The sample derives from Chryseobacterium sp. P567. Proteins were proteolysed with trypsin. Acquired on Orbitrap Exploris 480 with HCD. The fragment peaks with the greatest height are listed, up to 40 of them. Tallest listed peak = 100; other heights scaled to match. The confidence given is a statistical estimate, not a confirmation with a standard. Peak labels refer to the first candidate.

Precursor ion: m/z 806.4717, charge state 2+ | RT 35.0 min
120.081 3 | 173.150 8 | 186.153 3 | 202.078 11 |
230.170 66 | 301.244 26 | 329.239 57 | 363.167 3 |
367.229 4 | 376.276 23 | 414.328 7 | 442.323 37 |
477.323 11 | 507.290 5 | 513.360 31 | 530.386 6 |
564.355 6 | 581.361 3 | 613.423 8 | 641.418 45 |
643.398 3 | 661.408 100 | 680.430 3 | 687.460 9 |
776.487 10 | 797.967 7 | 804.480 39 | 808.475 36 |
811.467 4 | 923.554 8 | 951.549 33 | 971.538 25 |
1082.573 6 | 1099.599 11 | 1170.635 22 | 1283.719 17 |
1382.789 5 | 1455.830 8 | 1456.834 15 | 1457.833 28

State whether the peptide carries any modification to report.
Yes. Modification entry: a TMT 6/10/11-plex tag on the N-terminus and a TMT 6/10/11-plex tag on K10.

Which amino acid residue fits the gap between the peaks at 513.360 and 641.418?
Spacing 128.058 -> glutamine (Q), residue mass 128.059.

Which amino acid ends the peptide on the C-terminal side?
Lysine, K.

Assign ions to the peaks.
376.276 y1 +K[TMT6plex]
477.323 y2 +T
564.355 y3 +S
661.408 y4 +P
808.475 y5 +F
971.538 y6 +Y
1099.599 y7 +Q
1170.635 y8 +A
1283.719 y9 +I
329.239 b1 +[TMT6plex]-V
442.323 b2 +I
513.360 b3 +A
641.418 b4 +Q
804.480 b5 +Y
951.549 b6 +F
643.398 y4-H2O
1082.573 y7-NH3
301.244 a1
414.328 a2
613.423 a4
776.487 a5
923.554 a6
797.967 p-NH3(2+)
363.167 int. AQY
120.081 F immonium
230.170 whole tag

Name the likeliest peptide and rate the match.
[TMT6plex]-VIAQYFPSTK[TMT6plex]
ID confidence: 0.90